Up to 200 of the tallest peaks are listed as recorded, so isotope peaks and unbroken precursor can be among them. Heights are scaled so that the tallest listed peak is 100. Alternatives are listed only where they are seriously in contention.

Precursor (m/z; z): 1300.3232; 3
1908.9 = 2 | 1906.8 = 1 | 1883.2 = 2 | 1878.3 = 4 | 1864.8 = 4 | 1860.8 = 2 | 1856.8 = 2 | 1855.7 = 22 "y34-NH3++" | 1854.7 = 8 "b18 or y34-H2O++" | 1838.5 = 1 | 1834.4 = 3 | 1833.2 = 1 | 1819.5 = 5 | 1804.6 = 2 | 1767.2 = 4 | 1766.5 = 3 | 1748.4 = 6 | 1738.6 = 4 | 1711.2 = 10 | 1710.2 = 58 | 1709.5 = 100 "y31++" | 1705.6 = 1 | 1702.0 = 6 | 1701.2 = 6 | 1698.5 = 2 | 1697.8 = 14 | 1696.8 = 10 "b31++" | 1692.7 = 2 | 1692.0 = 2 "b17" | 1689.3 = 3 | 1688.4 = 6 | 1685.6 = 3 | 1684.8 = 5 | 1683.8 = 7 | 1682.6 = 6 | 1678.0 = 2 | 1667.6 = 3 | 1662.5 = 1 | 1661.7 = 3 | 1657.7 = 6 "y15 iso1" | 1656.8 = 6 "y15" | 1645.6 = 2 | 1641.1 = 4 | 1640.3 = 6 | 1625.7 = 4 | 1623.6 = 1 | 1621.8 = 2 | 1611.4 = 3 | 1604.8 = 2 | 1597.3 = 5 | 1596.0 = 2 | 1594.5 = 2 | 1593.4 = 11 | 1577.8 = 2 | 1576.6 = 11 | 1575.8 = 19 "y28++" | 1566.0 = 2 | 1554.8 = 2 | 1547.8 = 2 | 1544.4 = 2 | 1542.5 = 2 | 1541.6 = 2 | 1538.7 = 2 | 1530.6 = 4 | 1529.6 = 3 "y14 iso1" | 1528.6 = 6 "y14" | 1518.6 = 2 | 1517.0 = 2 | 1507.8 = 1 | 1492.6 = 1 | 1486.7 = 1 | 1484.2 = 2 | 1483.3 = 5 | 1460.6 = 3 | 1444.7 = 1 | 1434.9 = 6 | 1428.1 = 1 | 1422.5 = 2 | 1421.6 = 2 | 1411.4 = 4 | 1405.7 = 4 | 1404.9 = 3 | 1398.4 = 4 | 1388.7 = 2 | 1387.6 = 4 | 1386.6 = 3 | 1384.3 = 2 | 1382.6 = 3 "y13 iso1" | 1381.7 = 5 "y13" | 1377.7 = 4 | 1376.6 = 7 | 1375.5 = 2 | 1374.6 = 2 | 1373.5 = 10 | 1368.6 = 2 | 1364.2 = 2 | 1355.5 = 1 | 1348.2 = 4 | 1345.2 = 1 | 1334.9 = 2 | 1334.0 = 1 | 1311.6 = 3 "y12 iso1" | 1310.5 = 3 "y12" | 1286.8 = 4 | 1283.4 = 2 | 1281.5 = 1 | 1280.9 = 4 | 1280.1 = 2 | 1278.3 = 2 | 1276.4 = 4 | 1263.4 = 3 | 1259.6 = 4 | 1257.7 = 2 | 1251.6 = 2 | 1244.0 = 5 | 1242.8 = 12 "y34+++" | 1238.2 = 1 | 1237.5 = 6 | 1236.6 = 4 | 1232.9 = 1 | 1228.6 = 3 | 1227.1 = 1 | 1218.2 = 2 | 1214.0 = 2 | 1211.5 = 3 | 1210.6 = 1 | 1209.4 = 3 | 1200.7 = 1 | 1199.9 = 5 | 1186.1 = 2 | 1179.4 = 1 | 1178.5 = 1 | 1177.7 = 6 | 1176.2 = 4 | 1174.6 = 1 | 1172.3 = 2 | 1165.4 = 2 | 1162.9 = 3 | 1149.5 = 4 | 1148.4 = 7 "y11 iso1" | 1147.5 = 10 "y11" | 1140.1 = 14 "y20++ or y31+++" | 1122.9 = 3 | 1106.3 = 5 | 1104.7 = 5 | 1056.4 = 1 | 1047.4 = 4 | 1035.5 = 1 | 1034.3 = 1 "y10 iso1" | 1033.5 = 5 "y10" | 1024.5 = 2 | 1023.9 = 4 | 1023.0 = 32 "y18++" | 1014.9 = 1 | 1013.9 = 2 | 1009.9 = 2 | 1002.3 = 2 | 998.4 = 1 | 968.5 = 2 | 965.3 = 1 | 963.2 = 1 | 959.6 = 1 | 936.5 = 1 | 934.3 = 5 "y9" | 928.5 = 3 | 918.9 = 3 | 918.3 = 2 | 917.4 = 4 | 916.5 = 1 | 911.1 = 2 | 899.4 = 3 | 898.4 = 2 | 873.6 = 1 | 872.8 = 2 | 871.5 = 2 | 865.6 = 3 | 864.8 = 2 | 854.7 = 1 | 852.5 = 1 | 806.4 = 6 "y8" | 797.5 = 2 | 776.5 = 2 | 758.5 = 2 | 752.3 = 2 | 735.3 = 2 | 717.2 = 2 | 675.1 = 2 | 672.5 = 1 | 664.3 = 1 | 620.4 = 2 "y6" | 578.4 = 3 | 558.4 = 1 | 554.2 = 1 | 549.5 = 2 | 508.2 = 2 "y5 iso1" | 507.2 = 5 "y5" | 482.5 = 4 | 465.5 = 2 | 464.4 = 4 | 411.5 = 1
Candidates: {"TAPVIPAVPAKLEFADAYPQYQFAYNVQDAITGDSK": "99%"}
Chemical formula: C180H268N42O55
Precursor mass error: +0.3 ppm
Backbone bonds with an ion: 15 of 35
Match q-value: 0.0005
From protein: Uncharacterized protein (BEMITA_LOCUS4231, A0A9P0CBQ4)
Protein positions: 81-116
Taxon: Bemisia tabaci
Order not fixed by the main ion series: T1-A2, P3-I5, P6-V8, P9-A17, P19-Y21, D29-A30, T32-K36

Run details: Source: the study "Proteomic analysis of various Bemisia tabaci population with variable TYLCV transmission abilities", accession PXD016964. Origin (species): Bemisia tabaci. Enzyme: trypsin. The instrument in this experiment was LTQ Orbitrap Velos. Fragment m/z values are accurate only to about 0.5.